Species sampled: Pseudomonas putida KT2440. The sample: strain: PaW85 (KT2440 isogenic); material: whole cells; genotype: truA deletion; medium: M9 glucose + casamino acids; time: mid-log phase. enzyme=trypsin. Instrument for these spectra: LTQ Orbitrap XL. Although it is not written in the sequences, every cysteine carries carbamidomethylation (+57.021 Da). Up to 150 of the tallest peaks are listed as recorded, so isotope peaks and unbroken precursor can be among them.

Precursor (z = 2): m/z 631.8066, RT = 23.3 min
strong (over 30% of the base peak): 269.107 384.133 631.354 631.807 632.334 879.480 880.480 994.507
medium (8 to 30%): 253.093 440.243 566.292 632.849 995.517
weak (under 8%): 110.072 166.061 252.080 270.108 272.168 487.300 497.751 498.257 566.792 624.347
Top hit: MHDPSAHSKPR [99%]
Elemental formula: C52H83N19O16S; Theoretical neutral mass: 1261.5986 Da; Mass error: +0.0 ppm; Explained intensity: 74%; Backbone bonds with an ion: 5 of 10; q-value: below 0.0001; Protein: DUF1722 domain-containing protein (PP_0741, Q88PV7); Protein positions: 1-11; Protein's organism: Pseudomonas putida; Neutral mass: 1261.599 Da; Residues the ladder does not order: P4-H7, S8-K9, P10-R11
Peaks accounted for:
y2: 272.168
y4: 487.300
y8: 879.480
y8(2+): 440.243
y9: 994.507
y9(2+): 497.751
y10(2+): 566.292
b2: 269.107
b3: 384.133
precursor(2+): 631.807
int(HD): 253.093
imm(H): 110.072
b2 iso1: 270.108
y10(2+) iso1: 566.792
y8 iso1: 880.480
y9 iso1: 995.517